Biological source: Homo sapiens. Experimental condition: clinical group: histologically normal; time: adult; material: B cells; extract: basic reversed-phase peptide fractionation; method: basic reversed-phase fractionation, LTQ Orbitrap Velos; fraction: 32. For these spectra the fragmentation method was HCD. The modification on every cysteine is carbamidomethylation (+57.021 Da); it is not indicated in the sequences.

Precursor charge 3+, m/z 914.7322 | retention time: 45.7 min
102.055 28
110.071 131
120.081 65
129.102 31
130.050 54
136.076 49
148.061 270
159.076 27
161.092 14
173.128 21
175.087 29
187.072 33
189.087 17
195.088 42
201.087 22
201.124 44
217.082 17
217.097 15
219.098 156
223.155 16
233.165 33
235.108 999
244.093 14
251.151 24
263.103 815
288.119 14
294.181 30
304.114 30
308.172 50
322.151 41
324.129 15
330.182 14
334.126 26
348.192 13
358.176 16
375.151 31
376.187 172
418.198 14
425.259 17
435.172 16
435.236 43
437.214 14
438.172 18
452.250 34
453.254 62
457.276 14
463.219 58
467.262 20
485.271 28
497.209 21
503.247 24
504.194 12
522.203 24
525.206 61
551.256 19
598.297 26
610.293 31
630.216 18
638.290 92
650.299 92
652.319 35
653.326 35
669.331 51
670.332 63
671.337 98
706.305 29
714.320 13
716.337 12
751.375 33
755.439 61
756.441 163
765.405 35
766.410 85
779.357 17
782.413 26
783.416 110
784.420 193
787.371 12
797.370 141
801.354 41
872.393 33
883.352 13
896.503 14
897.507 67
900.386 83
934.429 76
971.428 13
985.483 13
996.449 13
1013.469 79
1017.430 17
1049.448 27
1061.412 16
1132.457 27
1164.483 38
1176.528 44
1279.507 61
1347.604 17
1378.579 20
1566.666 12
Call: DFLSNEGHIYSTVDDDHFKSTDAE, 0.99
Modifications: none
Formula: C118H168N30O46
Monoisotopic mass: 2741.1729 Da
Precursor error: +0.7 ppm
Intensity explained: 68%
Cleavages seen: 19 of 23
Protein match: Replication protein A 32 kDa subunit (RPA2, P15927)
Position in protein: 247-270
Species: Homo sapiens
Fragment assignments:
148.06: y1
219.10: y2
334.13: y3
435.17: y4
522.20: y5
650.30: y6
797.37: y7
934.43: y8
1049.45: y9
1164.48: y10
1279.51: y11
1378.58: y12
1566.67: y14
263.10: b2
376.19: b3
463.22: b4
706.31: b6
900.39: b8
1013.47: b9
1176.53: b10
130.05: y1-H2O
201.09: y2-H2O
504.19: y5-H2O
779.36: y7-H2O
358.18: b3-H2O
883.35: b8-NH3
996.45: b9-NH3
235.11: a2
348.19: a3
872.39: a8
159.08: internal-EG-CO
161.09: internal-ST-CO
173.13: internal-LS-CO
187.07: internal-EG
189.09: internal-ST
195.09: internal-GH
201.12: internal-LS
217.08: internal-TD
223.16: internal-HI-CO
244.09: internal-NE
251.15: internal-HI
288.12: internal-TDA
304.11: internal-STD
308.17: internal-GHI
324.13: internal-EGH
375.15: internal-STDA
437.21: internal-EGHI
438.17: internal-NEGH
102.06: imm E
110.07: imm H
120.08: imm F
136.08: imm Y